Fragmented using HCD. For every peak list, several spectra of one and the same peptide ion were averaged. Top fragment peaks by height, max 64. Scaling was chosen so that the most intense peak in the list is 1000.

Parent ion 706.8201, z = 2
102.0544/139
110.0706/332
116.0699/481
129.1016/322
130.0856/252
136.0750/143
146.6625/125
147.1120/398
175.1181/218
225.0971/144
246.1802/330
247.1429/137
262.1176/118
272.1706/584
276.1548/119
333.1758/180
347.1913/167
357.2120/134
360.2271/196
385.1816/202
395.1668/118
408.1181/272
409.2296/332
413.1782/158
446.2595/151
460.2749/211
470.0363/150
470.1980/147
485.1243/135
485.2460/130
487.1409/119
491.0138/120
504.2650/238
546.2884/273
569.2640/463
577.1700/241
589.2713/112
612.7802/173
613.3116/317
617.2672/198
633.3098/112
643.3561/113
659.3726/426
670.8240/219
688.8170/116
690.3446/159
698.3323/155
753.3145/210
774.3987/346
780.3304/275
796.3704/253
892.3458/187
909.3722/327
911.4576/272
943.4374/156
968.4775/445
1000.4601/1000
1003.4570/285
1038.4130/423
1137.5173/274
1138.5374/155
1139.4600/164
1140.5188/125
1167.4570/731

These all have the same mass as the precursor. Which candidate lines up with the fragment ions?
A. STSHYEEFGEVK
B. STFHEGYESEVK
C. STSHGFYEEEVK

Which one? C, STSHGFYEEEVK. Number of matched b and y ions: 9 for A, 5 for B and 17 for C.

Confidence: 99%
Ion assignments: immonium E (102.0544), immonium H (110.0706), y1-H2O (129.1016), y1-NH3 (130.0856), immonium Y (136.0750), y1 (147.1120), int SH (225.0971), y2 (246.1802), y3-H2O (357.2120), a4 (385.1816), b4-H2O (395.1668), b4 (413.1782), b5 (470.1980), y4 (504.2650), y9²⁺ (569.2640), a6 (589.2713), y10²⁺ (612.7802), b6 (617.2672), y5 (633.3098), b7 (780.3304), y6 (796.3704), b8 (909.3722), y7 (943.4374), y8 (1000.4601), b9 (1038.4130), y9 (1137.5173), y9 isotope (1138.5374), a10 (1139.4600), b10 (1167.4570)